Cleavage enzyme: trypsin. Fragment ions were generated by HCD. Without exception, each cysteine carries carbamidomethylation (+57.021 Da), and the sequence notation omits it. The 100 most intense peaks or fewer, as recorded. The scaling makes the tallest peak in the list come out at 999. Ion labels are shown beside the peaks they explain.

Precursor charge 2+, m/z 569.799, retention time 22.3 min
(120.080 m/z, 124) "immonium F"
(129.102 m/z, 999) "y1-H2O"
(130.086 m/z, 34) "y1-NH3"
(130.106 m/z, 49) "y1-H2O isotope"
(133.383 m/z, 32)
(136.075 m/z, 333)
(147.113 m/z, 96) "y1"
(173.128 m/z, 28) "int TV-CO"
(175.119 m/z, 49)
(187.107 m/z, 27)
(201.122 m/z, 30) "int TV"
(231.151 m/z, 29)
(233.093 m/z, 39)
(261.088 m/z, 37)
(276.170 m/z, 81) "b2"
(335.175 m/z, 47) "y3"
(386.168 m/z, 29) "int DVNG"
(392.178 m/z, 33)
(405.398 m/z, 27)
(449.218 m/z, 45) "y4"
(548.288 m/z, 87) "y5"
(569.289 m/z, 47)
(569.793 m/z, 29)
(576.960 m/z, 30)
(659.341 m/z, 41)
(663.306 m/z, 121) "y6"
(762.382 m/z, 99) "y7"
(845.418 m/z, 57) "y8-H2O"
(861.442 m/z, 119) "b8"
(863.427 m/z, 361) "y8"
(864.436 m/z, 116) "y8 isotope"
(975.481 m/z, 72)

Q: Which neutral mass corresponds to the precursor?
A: Applying (m/z − 1.00728) × 2 yields 1137.583 Da.

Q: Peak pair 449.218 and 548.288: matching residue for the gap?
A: The residue mass of valine (V) is 99.068, which matches the gap of 99.070.

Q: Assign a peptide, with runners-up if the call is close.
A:
  FKTVDVNGMK, 99%